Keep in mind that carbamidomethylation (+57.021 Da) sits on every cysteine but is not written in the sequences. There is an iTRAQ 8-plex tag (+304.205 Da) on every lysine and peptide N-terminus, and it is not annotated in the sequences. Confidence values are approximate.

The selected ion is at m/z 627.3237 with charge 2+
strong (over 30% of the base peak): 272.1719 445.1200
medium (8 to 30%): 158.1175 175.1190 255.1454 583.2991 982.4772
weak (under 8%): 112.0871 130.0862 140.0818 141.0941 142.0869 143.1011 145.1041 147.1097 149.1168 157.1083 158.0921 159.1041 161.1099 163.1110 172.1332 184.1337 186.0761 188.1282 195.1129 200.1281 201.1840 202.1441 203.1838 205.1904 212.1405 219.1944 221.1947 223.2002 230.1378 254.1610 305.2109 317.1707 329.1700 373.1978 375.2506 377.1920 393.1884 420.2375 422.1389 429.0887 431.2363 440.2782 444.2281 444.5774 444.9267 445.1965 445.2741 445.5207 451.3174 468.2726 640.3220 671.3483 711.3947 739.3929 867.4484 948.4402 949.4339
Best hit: YDGVQDPR
Match probability: 0.99
Other contenders: none
Modifications: only the fixed ones; Molecular formula: C47[13C]7H84N15[15N]O18; Calculated monoisotopic mass: 1252.6355 Da; Error: -2.1 ppm; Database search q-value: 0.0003; Measured neutral mass: 1252.633 Da; Order not shown by the fragments: none
Annotated peaks: 112.0871 -> imm. R-NH3 | 157.1083 -> y1-H2O | 158.0921 -> y1-NH3 | 175.1190 -> y1 | 254.1610 -> y2-H2O | 255.1454 -> y2-NH3 | 272.1719 -> y2 | 305.2109 -> intact tag | 440.2782 -> a1 | 468.2726 -> b1 | 583.2991 -> b2 | 640.3220 -> b3 | 671.3483 -> y6 | 711.3947 -> a4 | 739.3929 -> b4 | 867.4484 -> b5 | 982.4772 -> b6

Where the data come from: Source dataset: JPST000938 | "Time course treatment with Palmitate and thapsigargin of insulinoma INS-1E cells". Sampled organism(s): Rattus rattus. The proteins underwent trypsin digestion. Precursors were fragmented using HCD; instrument: LTQ Orbitrap Velos.